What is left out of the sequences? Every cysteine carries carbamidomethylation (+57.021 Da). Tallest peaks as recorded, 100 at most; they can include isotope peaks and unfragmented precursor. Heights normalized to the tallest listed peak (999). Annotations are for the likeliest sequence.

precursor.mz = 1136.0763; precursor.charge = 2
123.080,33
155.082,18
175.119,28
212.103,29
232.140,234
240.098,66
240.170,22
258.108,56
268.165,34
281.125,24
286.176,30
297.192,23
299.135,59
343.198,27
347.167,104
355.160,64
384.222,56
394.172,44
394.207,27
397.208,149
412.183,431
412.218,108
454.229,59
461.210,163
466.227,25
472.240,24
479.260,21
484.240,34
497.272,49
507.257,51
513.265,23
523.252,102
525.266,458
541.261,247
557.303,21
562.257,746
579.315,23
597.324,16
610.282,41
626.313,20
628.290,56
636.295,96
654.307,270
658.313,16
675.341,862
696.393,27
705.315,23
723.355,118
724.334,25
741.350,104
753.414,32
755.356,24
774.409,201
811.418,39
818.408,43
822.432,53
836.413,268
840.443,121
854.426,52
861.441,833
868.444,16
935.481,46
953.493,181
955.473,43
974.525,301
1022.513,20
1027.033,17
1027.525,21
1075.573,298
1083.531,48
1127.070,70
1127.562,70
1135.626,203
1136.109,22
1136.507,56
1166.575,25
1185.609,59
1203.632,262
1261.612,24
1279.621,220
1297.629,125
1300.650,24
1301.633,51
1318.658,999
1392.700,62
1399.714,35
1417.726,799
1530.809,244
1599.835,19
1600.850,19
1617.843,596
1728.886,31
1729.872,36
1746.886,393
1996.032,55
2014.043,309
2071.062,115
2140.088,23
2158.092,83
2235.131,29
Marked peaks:
  175.119 y1
  232.140 y2
  347.167 y3
  461.210 y4
  562.257 y5
  675.341 y6
  774.409 y7
  861.441 y8
  974.525 y9
  1075.573 y10
  1203.632 y11
  1318.658 y12
  1417.726 y13
  1530.809 y14
  1617.843 y15
  1746.886 y16
  2014.043 y19
  2071.062 y20
  2158.092 y21
  258.108 b3
  355.160 b4
  412.183 b5
  525.266 b6
  654.307 b7
  854.426 b9
  953.493 b10
  1297.629 b13
  658.313 y6-NH3
  1300.650 y12-H2O
  1301.633 y12-NH3
  1399.714 y13-H2O
  1599.835 y15-H2O
  1728.886 y16-H2O
  1996.032 y19-H2O
  1027.033 y20-H2O(2+)
  2140.088 y21-H2O
  240.098 b3-H2O
  394.172 b5-H2O
  507.257 b6-H2O
  636.295 b7-H2O
  836.413 b9-H2O
  935.481 b10-H2O
  1279.621 b13-H2O
  1392.700 b14-H2O
  497.272 a6
  626.313 a7
  1127.070 parent-H2O(2+)
  155.082 internal GP
  212.103 internal GPG
  268.165 internal PGL
  299.135 internal SGPG
  343.198 internal QTI
  397.208 internal PGLE
  484.240 internal PGLES
  597.324 internal PGLESL
  1127.562 parent-H2O(2+)+i
  1600.850 y15-H2O+i
Match: (ac)-ASGPGLESLVDQTISVITNDGR - 99%
Monoisotopic mass: 2270.1390 Da; Mass error: -0.4 ppm; Bond coverage: 21 of 21; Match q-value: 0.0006; Protein: U6 snRNA-associated Sm-like protein LSm8 (LOC104238444, A0A1U7XX52)

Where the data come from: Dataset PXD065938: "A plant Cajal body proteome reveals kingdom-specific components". Source species: Nicotiana benthamiana. Recorded for this sample: material: leaf nuclear fractions and isolated Cajal bodies; extract: fluorescence-activated sorted nuclei and particles, crosslink reversed; method: label-free, Orbitrap Exploris 480, top20 HCD; pooled peak list. Digestion enzyme: trypsin. Charge deconvolution was applied to those fragments whose charge was readable.